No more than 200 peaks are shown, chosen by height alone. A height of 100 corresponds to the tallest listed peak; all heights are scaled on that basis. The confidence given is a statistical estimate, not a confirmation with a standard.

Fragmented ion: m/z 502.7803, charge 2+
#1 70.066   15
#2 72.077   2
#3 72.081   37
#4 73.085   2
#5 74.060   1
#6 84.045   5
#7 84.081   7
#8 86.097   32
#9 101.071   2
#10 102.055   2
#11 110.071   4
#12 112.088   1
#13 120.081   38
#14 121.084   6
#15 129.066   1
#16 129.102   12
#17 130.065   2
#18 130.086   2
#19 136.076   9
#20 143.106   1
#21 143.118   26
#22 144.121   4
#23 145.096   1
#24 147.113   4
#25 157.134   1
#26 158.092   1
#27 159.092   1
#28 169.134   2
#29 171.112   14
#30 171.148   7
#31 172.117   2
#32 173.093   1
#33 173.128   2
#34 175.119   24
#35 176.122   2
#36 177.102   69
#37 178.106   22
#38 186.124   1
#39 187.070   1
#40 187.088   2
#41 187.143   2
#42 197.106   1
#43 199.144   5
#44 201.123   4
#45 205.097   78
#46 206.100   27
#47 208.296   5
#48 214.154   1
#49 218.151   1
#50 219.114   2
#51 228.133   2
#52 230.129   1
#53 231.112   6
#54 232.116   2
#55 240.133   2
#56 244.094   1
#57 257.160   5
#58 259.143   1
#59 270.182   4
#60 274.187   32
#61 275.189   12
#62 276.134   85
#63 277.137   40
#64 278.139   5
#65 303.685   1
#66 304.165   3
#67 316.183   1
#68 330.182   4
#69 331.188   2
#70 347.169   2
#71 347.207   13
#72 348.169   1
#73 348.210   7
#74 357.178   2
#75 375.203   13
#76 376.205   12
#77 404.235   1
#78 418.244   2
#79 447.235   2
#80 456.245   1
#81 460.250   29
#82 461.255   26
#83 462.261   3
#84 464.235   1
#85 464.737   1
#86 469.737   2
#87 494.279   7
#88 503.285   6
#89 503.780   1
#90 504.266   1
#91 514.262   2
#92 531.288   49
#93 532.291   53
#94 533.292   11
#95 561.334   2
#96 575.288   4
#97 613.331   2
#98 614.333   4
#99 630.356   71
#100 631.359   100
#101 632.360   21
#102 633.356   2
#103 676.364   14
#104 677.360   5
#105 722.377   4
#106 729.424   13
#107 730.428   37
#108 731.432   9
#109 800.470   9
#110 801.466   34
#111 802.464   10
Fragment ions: y_1 = 175.119; y_2 = 274.187; y_4 = 460.250; y_5 = 531.288; y_6 = 630.356; y_7 = 729.424; b_2 = 205.097; b_3 = 276.134; b_4 = 375.203; y_1-NH3 = 158.092; y_2-NH3 = 257.160; y_5-NH3 = 514.262; y_6-NH3 = 613.331; b_2-H2O = 187.088; a_2 = 177.102; a_4 = 347.207; internal AG-CO = 101.071; internal AG = 129.066; internal AV-CO = 143.118; internal AV = 171.112; internal VV-CO = 171.148; internal GE = 187.070; internal VV = 199.144; internal FA = 219.114; internal VAG = 228.133; internal AVV = 270.182; internal VAGE = 357.178; imm V = 72.081; imm E-H2O = 84.045; imm E = 102.055; imm R-NH3 = 112.088; imm F = 120.081; imm V isotope = 73.085; imm F isotope = 121.084; internal AV-CO isotope = 144.121; internal AV isotope = 172.117; y_1 isotope = 176.122; a_2 isotope = 178.106; b_2 isotope = 206.100; y_2 isotope = 275.189
Sequences that fit:
1. GFAVVAGEVR (prob. 99%)
Modifications: none
Formula: C45H73N13O13
Error: +1.0 ppm
Intensity explained: 55%
Bonds covered: 7 of 9
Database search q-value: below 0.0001

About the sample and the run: The sample was sourced from Burkholderia sp. H5.7(2011). The peptides result from digestion with trypsin. Which instrument? Q Exactive.